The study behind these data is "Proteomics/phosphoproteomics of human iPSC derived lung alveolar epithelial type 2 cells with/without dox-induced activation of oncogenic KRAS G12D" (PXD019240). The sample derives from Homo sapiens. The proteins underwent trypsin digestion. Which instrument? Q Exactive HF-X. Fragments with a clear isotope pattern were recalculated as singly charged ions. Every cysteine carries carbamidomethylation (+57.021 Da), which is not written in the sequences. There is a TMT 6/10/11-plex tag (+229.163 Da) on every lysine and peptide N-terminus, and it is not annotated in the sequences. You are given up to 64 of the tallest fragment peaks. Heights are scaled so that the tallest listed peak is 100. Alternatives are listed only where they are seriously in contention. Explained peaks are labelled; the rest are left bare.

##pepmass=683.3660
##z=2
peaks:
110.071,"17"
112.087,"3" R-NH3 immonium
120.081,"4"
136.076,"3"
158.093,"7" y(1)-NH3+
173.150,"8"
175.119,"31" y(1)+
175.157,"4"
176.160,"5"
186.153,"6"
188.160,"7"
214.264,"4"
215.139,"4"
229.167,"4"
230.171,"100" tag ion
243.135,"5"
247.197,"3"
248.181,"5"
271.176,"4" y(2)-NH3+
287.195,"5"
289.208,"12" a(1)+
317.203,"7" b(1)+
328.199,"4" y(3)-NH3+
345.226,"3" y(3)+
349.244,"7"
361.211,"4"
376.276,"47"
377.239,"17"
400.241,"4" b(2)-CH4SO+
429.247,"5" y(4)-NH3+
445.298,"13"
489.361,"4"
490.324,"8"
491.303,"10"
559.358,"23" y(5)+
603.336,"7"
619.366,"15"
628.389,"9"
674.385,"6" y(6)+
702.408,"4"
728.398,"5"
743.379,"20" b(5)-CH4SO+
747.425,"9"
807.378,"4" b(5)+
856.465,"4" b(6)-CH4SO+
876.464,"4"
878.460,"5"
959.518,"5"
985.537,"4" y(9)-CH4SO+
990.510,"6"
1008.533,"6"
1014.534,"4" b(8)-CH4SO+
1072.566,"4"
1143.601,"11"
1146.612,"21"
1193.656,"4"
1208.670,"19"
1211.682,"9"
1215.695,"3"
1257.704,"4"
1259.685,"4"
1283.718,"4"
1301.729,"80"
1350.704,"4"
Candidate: SM(ox)VEDITGLR
Confidence: 0.99
Modifications: oxidation on M2
Formula: C54[13C]4H101N14[15N]O20S
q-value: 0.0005
Protein's organism: Homo sapiens
Measured neutral mass: 1364.717 Da